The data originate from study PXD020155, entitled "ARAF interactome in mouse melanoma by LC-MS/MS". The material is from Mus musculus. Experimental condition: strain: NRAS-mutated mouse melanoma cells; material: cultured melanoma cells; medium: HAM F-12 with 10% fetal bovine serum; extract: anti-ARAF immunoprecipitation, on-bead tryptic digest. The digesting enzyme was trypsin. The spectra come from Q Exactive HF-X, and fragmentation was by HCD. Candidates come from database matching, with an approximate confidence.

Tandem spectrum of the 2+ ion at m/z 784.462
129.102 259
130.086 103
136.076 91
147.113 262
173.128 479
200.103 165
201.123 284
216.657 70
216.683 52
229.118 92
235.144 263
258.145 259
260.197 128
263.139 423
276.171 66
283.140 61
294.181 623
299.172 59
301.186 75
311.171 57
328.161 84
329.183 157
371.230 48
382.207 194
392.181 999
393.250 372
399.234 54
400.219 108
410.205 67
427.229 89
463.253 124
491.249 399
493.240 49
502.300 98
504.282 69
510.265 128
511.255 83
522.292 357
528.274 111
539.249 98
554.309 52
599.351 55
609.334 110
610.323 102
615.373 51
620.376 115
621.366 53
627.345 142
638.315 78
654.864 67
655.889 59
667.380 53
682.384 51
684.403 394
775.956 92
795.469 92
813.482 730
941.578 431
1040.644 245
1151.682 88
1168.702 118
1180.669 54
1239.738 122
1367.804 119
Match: TVGAAQVKPTLNQLK
Match probability: 99%
Molecular formula: C69H122N20O21
Bond coverage: 11 of 14
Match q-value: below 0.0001
Source protein: Serine/threonine-protein kinase WNK2 (Wnk2, Q3UH66)
Organism: Mus musculus
Order not fixed by the main ion series: T1-V2, P9-L11
Matched peaks:
129.102 259 y1-18
130.086 103 y1-17
136.076 91 unassigned
147.113 262 y1
173.128 479 a2
200.103 165 int AQ
201.123 284 b2
216.657 70 unassigned
216.683 52 unassigned
229.118 92 unassigned
235.144 263 unassigned
258.145 259 b3
260.197 128 y2
263.139 423 unassigned
276.171 66 unassigned
283.140 61 unassigned
294.181 623 unassigned
299.172 59 int AQV
301.186 75 a4
311.171 57 b4-18
328.161 84 int GAAQ
329.183 157 b4
371.230 48 y3-17
382.207 194 b5-18
392.181 999 unassigned
393.250 372 unassigned
399.234 54 unassigned
400.219 108 b5
410.205 67 unassigned
427.229 89 unassigned
463.253 124 unassigned
491.249 399 unassigned
493.240 49 unassigned
502.300 98 y4
504.282 69 unassigned
510.265 128 b6-18
511.255 83 b6-17
522.292 357 unassigned
528.274 111 b6
539.249 98 unassigned
554.309 52 unassigned
599.351 55 a7
609.334 110 b7-18
610.323 102 b7-17
615.373 51 unassigned
620.376 115 y11^2
621.366 53 unassigned
627.345 142 b7
638.315 78 unassigned
654.864 67 b13^2
655.889 59 y12^2
667.380 53 int PTLNQL
682.384 51 unassigned
684.403 394 y13^2
775.956 92 parent-17^2
795.469 92 y7-18
813.482 730 y7
941.578 431 y8
1040.644 245 y9
1151.682 88 y10-17
1168.702 118 y10
1180.669 54 b12
1239.738 122 y11
1367.804 119 y13